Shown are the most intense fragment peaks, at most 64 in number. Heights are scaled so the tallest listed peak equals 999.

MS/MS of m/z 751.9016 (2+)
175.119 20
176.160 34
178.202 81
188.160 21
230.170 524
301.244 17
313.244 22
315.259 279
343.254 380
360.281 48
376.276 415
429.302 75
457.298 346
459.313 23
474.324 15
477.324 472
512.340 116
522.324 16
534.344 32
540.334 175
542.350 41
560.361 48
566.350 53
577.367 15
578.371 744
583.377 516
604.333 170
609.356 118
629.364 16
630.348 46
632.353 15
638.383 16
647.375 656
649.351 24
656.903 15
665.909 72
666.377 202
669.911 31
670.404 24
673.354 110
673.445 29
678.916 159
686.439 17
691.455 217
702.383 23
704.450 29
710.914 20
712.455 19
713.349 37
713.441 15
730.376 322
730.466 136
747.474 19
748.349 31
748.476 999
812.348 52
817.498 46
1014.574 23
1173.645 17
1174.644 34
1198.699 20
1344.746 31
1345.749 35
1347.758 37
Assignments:
376.276: y1
477.324: y2
578.371: y3
691.455: y4
748.476: y5
343.254: b1
457.298: b2
604.333: b3
812.348: b5
459.313: y2-H2O
560.361: y3-H2O
673.445: y4-H2O
730.466: y5-H2O
540.334: b3-CH4SO
748.349: b5-CH4SO
315.259: a1
429.302: a2
230.170: cleaved tag
Match: [+229.1629]-INM[+15.9949]C[+47.9847]GLTTK[+229.1629]
Conf.: 90%
Other contenders: n/a
Mods: a TMT 6/10/11-plex tag on the N-terminus, oxidation on M3, trioxidation on C4 and a TMT 6/10/11-plex tag on K9; Elemental formula: C56[13C]8H113N13[15N]2O21S2; Monoisotopic mass: 1501.7886 Da; Precursor mass error: +0.0 ppm; Share of listed intensity explained: 61%; Bonds covered: 8 of 8; Protein match: Aspartate aminotransferase, cytoplasmic (Got1, P05201); Location: 388-396; Species: Mus musculus; Measured neutral mass: 1501.789 Da

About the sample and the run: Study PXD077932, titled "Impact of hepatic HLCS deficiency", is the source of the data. Origin (species): Mus musculus. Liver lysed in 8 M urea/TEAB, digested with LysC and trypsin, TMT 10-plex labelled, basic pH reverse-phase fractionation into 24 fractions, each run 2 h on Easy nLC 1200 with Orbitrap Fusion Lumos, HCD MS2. The sample: run type: fraction series; material: liver; genotype: Hlcs floxed; time: 24 h fasted; tmt mix: eGFP-injected control and iCre-injected Hlcs liver knockout; fraction: 5. Digestion was done with trypsin. Fragment spectra were generated by HCD and measured on Orbitrap Fusion Lumos.